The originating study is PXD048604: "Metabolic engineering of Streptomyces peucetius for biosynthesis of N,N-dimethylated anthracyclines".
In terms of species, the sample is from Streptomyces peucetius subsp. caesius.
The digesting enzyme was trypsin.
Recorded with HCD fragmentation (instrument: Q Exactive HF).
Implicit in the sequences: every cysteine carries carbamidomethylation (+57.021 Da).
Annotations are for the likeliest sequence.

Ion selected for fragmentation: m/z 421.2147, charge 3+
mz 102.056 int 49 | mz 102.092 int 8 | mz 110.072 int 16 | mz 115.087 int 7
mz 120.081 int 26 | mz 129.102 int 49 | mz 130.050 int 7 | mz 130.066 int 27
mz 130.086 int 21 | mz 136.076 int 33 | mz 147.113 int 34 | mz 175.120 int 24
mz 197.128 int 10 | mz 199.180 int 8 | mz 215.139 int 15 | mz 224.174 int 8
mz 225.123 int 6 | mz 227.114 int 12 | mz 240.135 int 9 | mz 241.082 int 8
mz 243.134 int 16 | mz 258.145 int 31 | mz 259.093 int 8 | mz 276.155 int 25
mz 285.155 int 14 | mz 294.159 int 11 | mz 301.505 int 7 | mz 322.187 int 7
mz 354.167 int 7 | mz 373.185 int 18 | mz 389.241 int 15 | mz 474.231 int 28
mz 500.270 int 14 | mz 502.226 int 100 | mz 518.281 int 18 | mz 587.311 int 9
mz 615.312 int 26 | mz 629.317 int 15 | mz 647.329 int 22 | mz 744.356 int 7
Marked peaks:
147.113 → y1 +K
276.155 → y2 +E
389.241 → y3 +L
518.281 → y4 +E
647.329 → y5 +E
373.185 → b3 +SRE
502.226 → b4 +E
615.312 → b5 +L
744.356 → b6 +E
129.102 → y1-H2O
130.086 → y1-NH3
258.145 → y2-H2O
130.066 → y2-NH3^2
500.270 → y4-H2O
629.317 → y5-H2O
227.114 → b2-NH3
474.231 → a4
215.139 → EL-CO internal
225.123 → EL-H2O internal
241.082 → EE-H2O internal
243.134 → EL internal
259.093 → EE internal
102.056 → imm(E)
Rank 1: SREELEELEK
Match probability: 99%
Other candidates: none in contention
Modified residues: none | Elemental formula: C52H88N14O22 | Monoisotopic mass: 1260.6198 Da | Error: +2.0 ppm | Species: Streptomyces peucetius | Observed mass: 1260.622 Da | Order taken from the database: S1-E3